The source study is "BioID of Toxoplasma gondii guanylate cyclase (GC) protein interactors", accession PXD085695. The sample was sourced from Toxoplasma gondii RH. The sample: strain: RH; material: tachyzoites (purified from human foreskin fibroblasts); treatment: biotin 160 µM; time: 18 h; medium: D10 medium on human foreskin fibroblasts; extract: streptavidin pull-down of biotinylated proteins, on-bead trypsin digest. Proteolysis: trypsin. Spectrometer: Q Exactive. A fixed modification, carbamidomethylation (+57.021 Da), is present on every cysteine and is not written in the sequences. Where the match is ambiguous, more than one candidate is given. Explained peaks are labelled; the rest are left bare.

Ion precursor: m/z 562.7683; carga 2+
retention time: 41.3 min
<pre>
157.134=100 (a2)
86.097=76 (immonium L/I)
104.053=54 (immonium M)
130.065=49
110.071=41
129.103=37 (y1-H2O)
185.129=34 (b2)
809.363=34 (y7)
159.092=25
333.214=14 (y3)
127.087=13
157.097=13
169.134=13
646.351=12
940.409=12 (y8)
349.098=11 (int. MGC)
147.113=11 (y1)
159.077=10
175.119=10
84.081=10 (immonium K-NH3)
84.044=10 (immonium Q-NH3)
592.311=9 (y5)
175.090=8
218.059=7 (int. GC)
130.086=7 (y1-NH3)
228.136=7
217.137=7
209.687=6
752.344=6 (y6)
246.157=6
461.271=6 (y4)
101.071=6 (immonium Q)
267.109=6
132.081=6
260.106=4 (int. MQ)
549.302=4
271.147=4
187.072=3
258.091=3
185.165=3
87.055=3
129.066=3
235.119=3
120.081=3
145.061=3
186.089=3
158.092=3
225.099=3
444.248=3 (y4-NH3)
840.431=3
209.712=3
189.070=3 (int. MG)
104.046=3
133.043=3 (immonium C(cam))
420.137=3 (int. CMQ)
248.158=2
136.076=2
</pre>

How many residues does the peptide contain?
10 residues in total.

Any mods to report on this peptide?
No.

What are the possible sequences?
ALMGCMQSVK [almost certain, 99%]

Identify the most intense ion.
m/z 157.134, ion a2, the first 2 residues (AL), charge 1+, minus CO.

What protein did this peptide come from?
Eukaryotic translation initiation factor 3 subunit M (BN1205_006590, B9PQ71), residues 419 to 428.